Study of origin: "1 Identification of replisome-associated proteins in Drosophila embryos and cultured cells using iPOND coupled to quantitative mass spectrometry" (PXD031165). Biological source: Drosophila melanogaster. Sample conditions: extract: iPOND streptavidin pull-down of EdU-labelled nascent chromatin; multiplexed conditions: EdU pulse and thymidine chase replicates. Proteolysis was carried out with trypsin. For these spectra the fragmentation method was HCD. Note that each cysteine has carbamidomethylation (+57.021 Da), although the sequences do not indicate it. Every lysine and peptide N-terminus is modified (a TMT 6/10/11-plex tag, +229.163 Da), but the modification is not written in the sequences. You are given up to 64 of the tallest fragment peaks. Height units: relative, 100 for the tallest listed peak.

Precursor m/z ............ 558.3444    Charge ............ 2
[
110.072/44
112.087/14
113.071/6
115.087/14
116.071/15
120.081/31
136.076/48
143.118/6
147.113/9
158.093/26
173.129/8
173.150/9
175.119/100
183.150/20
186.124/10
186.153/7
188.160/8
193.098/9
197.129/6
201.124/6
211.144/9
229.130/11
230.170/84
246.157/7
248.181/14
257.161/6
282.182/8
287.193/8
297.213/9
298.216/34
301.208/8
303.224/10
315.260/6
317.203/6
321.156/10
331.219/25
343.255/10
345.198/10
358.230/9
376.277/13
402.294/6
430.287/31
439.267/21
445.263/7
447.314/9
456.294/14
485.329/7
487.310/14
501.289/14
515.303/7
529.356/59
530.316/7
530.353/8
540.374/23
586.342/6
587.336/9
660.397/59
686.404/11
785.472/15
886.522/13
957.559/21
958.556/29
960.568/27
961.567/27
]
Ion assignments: 175.119 y1, 246.157 y2, 456.294 y4, 587.336 y5, 686.404 y6, 785.472 y7, 331.219 b1, 430.287 b2, 529.356 b3, 660.397 b4, 158.093 y1-NH3, 229.130 y2-NH3, 439.267 y4-NH3, 303.224 a1, 402.294 a2, 282.182 internal-PIA, 112.087 imm(R-NH3), 230.170 intact tag
Proposed peptide: TVVMPIAR
Confidence in the match: very strong, 99%
Mods: only the fixed ones; Formula: C47[13C]4H91N12[15N]O12S; Error: +0.6 ppm; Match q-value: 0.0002